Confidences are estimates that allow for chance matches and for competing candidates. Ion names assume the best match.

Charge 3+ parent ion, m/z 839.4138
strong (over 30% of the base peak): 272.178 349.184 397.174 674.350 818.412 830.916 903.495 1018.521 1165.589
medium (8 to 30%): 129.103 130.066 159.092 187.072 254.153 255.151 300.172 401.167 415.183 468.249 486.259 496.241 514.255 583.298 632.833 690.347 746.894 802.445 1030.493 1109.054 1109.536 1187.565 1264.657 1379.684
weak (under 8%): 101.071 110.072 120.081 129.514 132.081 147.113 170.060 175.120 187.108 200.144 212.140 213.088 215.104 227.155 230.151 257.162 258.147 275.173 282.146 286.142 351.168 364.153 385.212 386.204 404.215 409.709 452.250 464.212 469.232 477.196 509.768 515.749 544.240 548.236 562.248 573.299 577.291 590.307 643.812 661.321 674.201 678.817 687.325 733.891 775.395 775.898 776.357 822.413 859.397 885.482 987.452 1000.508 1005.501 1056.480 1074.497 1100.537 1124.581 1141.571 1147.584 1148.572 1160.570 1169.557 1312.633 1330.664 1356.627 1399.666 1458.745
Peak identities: 147.113 [y1] | 275.173 [y2] | 404.215 [y3] | 818.412 [y7] | 409.709 [y7(2+)] | 1030.493 [y9] | 515.749 [y9(2+)] | 300.172 [b2] | 643.812 [b11(2+)] | 687.325 [b12(2+)] | 129.103 [y1-H2O] | 257.162 [y2-H2O] | 258.147 [y2-NH3] | 386.204 [y3-H2O] | 486.259 [y4-NH3] | 1356.627 [b12-NH3] | 678.817 [b12-NH3(2+)] | 272.178 [a2] | 101.071 [immonium Q] | 159.092 [immonium W]
ID: WLSTDLRDGNQSLPDPMSVEQK (confidence 90%)
Chemical formula: C107H170N30O38S; Calculated monoisotopic mass: 2515.2013 Da; Intensity explained: 17%; Cleavages seen: 8 of 21; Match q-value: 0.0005; Protein: 2-isopropylmalate synthase (LEU4, P06208); Organism: Saccharomyces cerevisiae; Precursor neutral mass: 2515.220 Da; Order not shown by the fragments: W1-L2, S3-Q11, P14-D15, P16-V19

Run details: This one is from Saccharomyces cerevisiae. The sample: material: mitochondria; genotype: fmp40 deletion; method: Orbitrap Exploris 480, DDA positive mode. Digestion enzyme: trypsin. Ions fragmented via HCD.